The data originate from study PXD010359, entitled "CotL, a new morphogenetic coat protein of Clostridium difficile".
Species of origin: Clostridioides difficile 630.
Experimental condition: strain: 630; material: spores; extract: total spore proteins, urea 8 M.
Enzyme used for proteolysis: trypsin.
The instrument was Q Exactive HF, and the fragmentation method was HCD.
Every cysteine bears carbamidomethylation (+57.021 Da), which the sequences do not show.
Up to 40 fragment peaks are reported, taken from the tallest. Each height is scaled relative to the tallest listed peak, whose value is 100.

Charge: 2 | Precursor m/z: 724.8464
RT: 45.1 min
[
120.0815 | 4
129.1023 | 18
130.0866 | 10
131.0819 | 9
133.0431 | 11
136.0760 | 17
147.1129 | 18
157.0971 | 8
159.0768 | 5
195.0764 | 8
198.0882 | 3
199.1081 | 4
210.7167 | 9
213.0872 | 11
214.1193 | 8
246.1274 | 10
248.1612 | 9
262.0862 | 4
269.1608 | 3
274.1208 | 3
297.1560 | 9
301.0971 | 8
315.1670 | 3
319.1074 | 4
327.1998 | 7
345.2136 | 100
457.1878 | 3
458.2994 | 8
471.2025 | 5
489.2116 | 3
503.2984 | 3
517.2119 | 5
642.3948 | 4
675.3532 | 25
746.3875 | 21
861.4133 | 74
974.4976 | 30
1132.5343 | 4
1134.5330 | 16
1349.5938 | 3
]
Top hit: VGGTCLN[Deamidated]AGCIPTK (confidence 99%)
PTMs: deamidation on N7; Molecular formula: C59H101N17O21S2; Calculated mass: 1447.6799 Da; Share of listed intensity explained: 84%; Bond coverage: 11 of 13; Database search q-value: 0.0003; Protein: Dihydrolipoyl dehydrogenase (CD630_07230, Q189R5); Position in protein: 34-47; Taxon: Clostridioides difficile; Observed mass: 1447.678 Da; Residues the ladder does not order: V1-G2, G9-C10
Explained peaks: 129.1023 a2+, 130.0866 y1-NH3+, 131.0819 internal-GT-CO, 133.0431 imm(C(cam)), 147.1129 y1+, 157.0971 b2+, 159.0768 internal-GT, 199.1081 internal-PT, 214.1193 b3+, 246.1274 internal-CL-CO, 248.1612 y2+, 262.0862 internal-TC, 274.1208 internal-CL, 297.1560 b4-H2O+, 301.0971 internal-GTC-H2O, 315.1670 b4+, 319.1074 internal-GTC, 327.1998 y3-H2O+, 345.2136 y3+, 457.1878 b5-H2O+, 458.2994 y4+, 675.3532 y6+, 746.3875 y7+, 861.4133 y8+, 974.4976 y9+, 1134.5330 y10+